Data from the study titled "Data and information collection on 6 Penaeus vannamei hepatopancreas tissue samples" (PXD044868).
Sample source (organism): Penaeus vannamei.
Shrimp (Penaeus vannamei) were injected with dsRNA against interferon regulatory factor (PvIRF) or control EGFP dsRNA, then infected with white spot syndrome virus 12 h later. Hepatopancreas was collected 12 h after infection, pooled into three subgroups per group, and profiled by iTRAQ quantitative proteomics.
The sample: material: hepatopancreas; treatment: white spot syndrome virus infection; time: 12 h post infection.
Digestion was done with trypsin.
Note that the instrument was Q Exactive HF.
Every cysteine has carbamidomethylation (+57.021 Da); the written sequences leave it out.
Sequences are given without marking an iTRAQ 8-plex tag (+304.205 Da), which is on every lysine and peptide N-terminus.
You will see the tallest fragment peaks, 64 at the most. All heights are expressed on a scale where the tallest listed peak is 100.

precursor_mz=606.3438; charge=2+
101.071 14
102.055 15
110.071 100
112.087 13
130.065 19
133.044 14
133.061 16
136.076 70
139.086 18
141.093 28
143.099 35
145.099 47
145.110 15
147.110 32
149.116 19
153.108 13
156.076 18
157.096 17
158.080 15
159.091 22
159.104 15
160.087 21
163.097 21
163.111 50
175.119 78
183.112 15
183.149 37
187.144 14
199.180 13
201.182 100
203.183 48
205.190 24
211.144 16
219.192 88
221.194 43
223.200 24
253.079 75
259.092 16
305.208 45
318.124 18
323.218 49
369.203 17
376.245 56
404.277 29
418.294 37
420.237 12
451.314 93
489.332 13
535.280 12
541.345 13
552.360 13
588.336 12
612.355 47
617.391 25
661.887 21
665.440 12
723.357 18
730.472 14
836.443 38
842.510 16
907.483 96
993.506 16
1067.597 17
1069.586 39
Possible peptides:
  AIQLFCR: fair
Marked peaks: 175.119 = y(1), 723.357 = y(5), 836.443 = y(6), 376.245 = b(1), 489.332 = b(2), 617.391 = b(3), 730.472 = b(4), 318.124 = y(2)-17, 101.071 = imm(Q), 112.087 = imm(R-17), 133.044 = imm(C(cam))